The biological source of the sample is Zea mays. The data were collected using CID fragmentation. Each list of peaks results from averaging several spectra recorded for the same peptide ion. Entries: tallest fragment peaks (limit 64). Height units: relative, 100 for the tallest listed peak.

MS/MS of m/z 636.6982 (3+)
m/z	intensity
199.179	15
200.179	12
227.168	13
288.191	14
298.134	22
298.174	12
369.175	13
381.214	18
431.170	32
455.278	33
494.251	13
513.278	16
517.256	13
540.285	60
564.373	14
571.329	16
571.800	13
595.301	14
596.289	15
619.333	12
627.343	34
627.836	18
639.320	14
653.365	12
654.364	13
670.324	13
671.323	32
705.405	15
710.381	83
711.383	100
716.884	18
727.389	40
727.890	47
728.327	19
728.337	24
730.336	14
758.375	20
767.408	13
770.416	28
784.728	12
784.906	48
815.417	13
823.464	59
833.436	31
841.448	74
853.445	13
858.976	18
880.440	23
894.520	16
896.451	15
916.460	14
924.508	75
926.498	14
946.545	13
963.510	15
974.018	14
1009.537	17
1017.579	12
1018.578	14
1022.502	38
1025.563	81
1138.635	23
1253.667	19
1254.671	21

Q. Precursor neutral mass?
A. 1907.073 Da, where the mass equals 3 times (m/z − 1.00728).

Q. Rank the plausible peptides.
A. IIIDSIDITTIGLHDLR, probability 99%

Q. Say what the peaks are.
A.
199.179 a2+
227.168 b2+
288.191 y2+
431.170 int. DSID
455.278 b4+
513.278 y9++
540.285 y4+
627.343 y11++
627.836 y11++ 13C
653.365 y5+
710.381 y6+
727.389 y13++
727.890 y13++ 13C
770.416 b7+
784.906 y14++
823.464 y7+
841.448 y15++
924.508 y8+
1025.563 y9+
1138.635 y10+
1253.667 y11+
1254.671 y11+ 13C